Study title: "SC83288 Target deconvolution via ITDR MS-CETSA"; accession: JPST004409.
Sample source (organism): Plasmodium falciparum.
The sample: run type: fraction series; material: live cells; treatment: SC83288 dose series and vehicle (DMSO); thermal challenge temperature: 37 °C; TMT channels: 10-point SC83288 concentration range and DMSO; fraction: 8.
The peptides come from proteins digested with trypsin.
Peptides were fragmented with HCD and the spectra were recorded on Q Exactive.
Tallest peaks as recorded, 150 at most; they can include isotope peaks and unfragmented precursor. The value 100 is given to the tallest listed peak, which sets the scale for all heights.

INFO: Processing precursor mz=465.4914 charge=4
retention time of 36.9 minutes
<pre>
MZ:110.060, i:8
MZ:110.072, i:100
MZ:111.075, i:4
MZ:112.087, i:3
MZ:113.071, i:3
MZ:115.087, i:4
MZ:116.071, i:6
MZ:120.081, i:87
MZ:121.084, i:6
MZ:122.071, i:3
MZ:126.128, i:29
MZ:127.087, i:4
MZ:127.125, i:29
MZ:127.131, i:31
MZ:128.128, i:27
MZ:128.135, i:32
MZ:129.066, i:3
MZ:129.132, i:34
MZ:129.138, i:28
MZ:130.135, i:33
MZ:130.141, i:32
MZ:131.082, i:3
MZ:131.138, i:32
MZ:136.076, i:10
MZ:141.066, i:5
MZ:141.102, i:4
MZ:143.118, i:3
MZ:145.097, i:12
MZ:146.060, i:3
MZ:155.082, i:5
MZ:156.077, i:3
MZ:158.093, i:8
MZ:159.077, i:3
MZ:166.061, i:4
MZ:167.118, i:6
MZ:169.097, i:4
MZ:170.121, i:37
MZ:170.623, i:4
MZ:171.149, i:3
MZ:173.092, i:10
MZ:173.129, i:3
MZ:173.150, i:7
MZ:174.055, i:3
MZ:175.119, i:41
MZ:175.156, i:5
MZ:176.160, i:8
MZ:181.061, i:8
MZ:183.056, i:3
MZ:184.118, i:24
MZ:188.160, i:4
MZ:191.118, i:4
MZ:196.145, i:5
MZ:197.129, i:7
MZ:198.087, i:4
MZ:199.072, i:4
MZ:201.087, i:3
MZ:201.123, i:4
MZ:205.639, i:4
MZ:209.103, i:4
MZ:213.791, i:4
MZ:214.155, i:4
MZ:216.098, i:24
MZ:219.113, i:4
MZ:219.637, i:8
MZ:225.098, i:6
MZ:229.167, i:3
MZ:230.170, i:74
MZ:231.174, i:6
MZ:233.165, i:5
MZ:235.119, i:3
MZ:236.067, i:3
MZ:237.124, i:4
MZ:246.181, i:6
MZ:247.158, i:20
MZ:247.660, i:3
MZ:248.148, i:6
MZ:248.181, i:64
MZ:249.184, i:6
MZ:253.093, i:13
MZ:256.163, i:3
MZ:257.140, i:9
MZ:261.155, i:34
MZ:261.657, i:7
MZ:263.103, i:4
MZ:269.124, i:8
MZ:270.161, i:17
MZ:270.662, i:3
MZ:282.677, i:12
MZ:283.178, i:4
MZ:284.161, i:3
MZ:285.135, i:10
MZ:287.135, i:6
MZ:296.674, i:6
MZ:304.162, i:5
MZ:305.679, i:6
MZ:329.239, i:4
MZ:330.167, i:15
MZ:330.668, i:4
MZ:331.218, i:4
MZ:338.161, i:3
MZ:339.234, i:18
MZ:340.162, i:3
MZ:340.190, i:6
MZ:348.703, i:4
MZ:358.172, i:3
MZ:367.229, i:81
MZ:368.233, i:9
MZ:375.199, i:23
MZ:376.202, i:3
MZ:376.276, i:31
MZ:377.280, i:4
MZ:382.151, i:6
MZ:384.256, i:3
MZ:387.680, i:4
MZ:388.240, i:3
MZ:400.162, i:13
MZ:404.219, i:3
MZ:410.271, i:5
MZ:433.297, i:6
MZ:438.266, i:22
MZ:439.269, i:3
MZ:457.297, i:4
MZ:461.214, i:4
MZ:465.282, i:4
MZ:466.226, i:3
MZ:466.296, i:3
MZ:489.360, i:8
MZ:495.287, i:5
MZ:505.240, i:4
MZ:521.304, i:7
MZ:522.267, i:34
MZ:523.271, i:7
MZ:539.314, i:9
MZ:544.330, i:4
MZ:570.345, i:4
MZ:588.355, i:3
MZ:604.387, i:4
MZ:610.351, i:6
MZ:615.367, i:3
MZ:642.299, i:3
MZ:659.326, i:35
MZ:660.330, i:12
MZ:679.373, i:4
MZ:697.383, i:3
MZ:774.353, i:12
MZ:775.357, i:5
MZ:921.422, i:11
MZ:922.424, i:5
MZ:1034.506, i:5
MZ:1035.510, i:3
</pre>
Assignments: 175.119: y_1+, 304.162: y_2+, 375.199: y_3+, 522.267: y_4+, 659.326: y_5+, 330.167: y_5++, 774.353: y_6+, 387.680: y_6++, 921.422: y_7+, 461.214: y_7++, 1034.506: y_8+, 367.229: b_1+, 184.118: b_1++, 438.266: b_2+, 219.637: b_2++, 539.314: b_3+, 270.161: b_3++, 610.351: b_4+, 305.679: b_4++, 697.383: b_5+, 158.093: y_1-NH3+, 287.135: y_2-NH3+, 358.172: y_3-NH3+, 505.240: y_4-NH3+, 642.299: y_5-NH3+, 521.304: b_3-H2O+, 261.155: b_3-H2O++, 296.674: b_4-H2O++, 679.373: b_5-H2O+, 340.190: b_5-H2O++, 404.219: b_6-H2O++, 339.234: a_1+, 410.271: a_2+, 131.082: int. AS-CO, 141.066: int. AS-H2O, 145.097: int. AT-CO, 155.082: int. AT-H2O, 159.077: int. AS, 173.092: int. AT, 191.118: int. FA-CO, 198.087: int. SQ-H2O, 201.087: int. AE, 216.098: int. SQ, 219.113: int. FA, 225.098: int. DH-CO, 253.093: int. DH, 257.140: int. HF-CO, 263.103: int. FD, 285.135: int. HF, 400.162: int. FDH, 110.072: imm. H, 112.087: imm. R-NH3, 120.081: imm. F, 230.170: cleaved tag, 126.128: tag reporter, 127.125: tag reporter, 127.131: tag reporter, 128.128: tag reporter, 128.135: tag reporter, 129.132: tag reporter, 129.138: tag reporter, 130.135: tag reporter, 130.141: tag reporter, 131.138: tag reporter, 111.075: imm. H 13C, 121.084: imm. F 13C, 231.174: cleaved tag 13C, 261.657: b_3-H2O++ 13C, 270.662: b_3++ 13C, 330.668: y_5++ 13C, 368.233: b_1+ 13C, 376.202: y_3+ 13C, 439.269: b_2+ 13C, 523.271: y_4+ 13C, 660.330: y_5+ 13C, 775.357: y_6+ 13C, 922.424: y_7+ 13C, 1035.510: y_8+ 13C
ID: [TMT6plex]-HATASQLFDHFAER (prob. 99%)
Molecular formula: C80[13C]4H124N23[15N]O24
Precursor error: +2.2 ppm
Explained intensity: 73%
Bonds covered: 13 of 13
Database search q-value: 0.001
Protein match: Hexokinase (HK, Q02155)
Taxon: Plasmodium falciparum
Measured neutral mass: 1857.936 Da
Order not shown by the fragments: none